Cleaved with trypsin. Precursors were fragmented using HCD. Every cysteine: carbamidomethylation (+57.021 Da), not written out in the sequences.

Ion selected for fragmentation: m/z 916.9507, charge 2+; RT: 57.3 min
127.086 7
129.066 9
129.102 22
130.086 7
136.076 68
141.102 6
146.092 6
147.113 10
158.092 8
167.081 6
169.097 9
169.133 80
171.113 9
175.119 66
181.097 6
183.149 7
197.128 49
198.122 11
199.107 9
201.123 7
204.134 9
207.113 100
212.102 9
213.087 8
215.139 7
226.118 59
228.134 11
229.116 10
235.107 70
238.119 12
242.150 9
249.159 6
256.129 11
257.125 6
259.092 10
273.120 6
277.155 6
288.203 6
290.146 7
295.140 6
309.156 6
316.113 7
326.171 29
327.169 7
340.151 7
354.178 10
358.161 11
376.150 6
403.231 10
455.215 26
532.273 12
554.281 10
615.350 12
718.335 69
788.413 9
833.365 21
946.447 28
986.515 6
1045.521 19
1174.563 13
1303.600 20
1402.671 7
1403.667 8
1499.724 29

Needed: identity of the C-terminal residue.
It is arginine (R).

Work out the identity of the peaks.
136.08 is imm Y, 158.09 is y1-17, 169.13 is VP-28 internal, 175.12 is y1, 197.13 is VP internal, 201.12 is VE-28 internal, 207.11 is a2, 229.12 is VE internal, 235.11 is b2, 259.09 is EE internal, 273.12 is y2-17, 290.15 is y2, 316.11 is GEE internal, 326.17 is PVE internal, 340.15 is VEE-18 internal, 358.16 is VEE internal, 403.23 is y3, 455.22 is PVEE internal, 532.27 is y4, 554.28 is PVEEV internal, 718.34 is y6, 833.37 is y7, 946.45 is y8, 1045.52 is y9, 1174.56 is y10, 1303.60 is y11, 1402.67 is y12, 1403.67 is y12 13C, 1499.72 is y13

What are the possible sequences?
AYVPVEEVLDGEEIDR (prob. 0.99)

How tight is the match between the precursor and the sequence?
m/z calculated: 916.9493. Resulting error: +1.6 ppm.